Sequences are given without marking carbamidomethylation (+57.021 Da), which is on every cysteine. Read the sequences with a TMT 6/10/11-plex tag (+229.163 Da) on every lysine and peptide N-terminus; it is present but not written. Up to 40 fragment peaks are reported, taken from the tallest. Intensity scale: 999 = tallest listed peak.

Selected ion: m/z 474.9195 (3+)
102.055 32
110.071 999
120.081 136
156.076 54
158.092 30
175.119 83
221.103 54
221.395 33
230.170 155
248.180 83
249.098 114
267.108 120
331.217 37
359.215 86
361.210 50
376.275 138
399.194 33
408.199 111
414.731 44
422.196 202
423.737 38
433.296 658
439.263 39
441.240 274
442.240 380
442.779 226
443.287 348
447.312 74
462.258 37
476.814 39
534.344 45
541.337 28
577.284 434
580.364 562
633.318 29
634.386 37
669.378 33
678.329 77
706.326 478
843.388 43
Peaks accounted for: y1 at 376.275; y2 at 433.296; y3 at 580.364; y4²⁺ at 359.215; y5²⁺ at 423.737; b1 at 331.217; b2 at 462.258; b3 at 577.284; b4 at 706.326; b5 at 843.388; b5²⁺ at 422.196; y5-H2O²⁺ at 414.731; a4 at 678.329; int EH-H2O at 249.098; int EH at 267.108; Imm-E at 102.055; Imm-H at 110.071; Imm-F at 120.081; cleaved tag at 230.170
Top hit: TMDEHFGK
Match probability: 0.99
Alternatives: nothing close
Elemental formula: C57[13C]8H101N13[15N]2O18S | Theoretical neutral mass: 1421.7379 Da | Bonds covered: 7 of 7 | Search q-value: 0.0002 | Precursor neutral mass: 1421.737 Da

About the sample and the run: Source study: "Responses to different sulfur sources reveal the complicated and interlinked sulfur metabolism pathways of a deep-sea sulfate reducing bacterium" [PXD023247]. The sample derives from Oceanidesulfovibrio marinus. Cells lysed by sonication in 8 M urea; reduced, alkylated, trypsin digested; TMT labelled, pooled; high-pH reverse-phase fractionation; nanoLC-MS/MS on Q Exactive Plus, NSI positive mode, data-dependent acquisition. The sample: run type: fraction series; strain: CS1; material: cells. Peptides were generated by digestion with trypsin. The peptide ions were fragmented by HCD; the mass spectrometer was Q Exactive Plus.